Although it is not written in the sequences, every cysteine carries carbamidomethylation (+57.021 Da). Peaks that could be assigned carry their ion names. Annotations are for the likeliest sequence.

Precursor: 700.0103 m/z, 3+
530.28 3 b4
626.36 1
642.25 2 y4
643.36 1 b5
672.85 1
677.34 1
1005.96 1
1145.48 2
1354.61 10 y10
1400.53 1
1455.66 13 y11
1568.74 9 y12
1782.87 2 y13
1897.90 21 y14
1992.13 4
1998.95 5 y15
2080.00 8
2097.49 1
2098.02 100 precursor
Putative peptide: VTDK[+86.0368]LTPIHDHIFCCR
Match confidence: 0.40
Precursor neutral mass: 2097.009 Da

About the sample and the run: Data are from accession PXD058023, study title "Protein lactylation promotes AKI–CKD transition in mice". Sample: Mus musculus. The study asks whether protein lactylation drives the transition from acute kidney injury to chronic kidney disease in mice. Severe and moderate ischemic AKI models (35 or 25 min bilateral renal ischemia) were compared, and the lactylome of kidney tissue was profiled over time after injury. Experimental condition: material: kidney. The protease used was trypsin. The mass spectrometer used for acquisition was timsTOF Pro. Processing: isotope clusters collapsed and converted to charge 1; other peaks left as measured.